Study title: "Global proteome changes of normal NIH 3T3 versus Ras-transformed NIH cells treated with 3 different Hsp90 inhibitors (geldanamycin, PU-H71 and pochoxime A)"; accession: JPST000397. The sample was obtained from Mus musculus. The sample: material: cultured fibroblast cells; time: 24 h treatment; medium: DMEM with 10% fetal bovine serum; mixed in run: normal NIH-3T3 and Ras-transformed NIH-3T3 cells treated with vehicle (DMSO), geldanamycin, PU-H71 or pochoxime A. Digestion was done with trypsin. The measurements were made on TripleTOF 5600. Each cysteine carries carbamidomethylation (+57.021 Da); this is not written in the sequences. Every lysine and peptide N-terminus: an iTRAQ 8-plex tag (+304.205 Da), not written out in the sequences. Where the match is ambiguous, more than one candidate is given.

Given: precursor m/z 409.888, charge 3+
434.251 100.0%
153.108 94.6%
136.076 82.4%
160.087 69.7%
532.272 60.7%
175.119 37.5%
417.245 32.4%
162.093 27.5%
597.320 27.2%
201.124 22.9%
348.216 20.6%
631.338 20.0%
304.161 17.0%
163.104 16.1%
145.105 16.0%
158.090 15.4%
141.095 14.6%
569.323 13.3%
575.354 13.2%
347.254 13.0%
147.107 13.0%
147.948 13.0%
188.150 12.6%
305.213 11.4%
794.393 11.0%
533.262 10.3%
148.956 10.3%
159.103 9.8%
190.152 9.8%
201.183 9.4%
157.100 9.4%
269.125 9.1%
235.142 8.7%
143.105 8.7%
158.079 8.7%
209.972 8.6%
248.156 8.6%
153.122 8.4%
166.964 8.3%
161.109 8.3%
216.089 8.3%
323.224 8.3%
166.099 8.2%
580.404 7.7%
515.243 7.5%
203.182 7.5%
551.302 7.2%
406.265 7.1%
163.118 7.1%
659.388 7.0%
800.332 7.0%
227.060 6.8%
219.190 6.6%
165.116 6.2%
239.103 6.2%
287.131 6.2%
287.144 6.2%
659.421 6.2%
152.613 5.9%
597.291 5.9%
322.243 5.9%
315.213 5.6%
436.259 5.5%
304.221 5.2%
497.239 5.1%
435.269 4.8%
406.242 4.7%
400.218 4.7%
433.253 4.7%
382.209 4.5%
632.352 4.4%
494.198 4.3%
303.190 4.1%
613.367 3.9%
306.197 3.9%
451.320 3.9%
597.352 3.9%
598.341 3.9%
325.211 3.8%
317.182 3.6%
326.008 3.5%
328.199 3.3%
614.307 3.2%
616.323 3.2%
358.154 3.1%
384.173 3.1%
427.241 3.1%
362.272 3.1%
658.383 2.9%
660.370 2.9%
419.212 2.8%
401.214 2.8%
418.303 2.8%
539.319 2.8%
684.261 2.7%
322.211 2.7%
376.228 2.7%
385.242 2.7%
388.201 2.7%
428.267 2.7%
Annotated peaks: 175.119 -> y1 +R | 304.161 -> y2 +E | 417.245 -> y3 +L | 532.272 -> y4 +D | 631.338 -> y5 +V | 794.393 -> y6 +Y | 434.251 -> b1 +E | 597.320 -> b2 +Y | 158.090 -> y1-NH3 | 287.131 -> y2-NH3 | 400.218 -> y3-NH3 | 515.243 -> y4-NH3 | 614.307 -> y5-NH3 | 406.265 -> a1 | 569.323 -> a2 | 136.076 -> imm(Y) | 305.213 -> whole tag
Suggested sequence: EYVDLER [99%]
Mods: only the fixed ones
Monoisotopic mass: 1226.6450 Da
Cleavages seen: 6 of 6
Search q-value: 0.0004
Order not fixed by the main ion series: none